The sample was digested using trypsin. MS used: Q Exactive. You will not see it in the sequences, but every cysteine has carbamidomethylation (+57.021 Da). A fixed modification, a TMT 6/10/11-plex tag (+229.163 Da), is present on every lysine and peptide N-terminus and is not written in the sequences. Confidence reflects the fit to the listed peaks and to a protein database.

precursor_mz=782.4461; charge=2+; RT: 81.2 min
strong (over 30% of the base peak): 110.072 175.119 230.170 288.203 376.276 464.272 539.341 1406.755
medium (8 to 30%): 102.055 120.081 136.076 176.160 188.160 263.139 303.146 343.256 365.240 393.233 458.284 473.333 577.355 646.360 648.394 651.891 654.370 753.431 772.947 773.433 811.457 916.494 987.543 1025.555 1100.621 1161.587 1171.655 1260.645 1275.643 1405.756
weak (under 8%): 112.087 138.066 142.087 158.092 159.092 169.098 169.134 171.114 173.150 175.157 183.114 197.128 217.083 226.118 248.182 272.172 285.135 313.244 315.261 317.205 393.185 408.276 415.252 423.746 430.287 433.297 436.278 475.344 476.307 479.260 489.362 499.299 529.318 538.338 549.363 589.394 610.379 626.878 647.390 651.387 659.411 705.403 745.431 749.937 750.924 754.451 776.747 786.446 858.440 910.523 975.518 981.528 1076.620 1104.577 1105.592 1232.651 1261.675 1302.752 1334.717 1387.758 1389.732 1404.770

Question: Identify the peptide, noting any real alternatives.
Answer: YALAYVDYK
Est. probability: 99%

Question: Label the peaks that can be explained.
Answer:
376.276 y1
539.341 y2
654.370 y3
753.431 y4
916.494 y5
987.543 y6
1100.621 y7
1171.655 y8
393.233 b1
464.272 b2
577.355 b3
648.394 b4
811.457 b5
910.523 b6
1025.555 b7
365.240 a1
436.278 a2
549.363 a3
773.433 p-H2O++
136.076 immonium Y
230.170 cleaved tag

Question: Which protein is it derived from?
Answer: Mitochondrial import receptor subunit TOM34 (Tomm34, Q9CYG7), residues 101 to 109.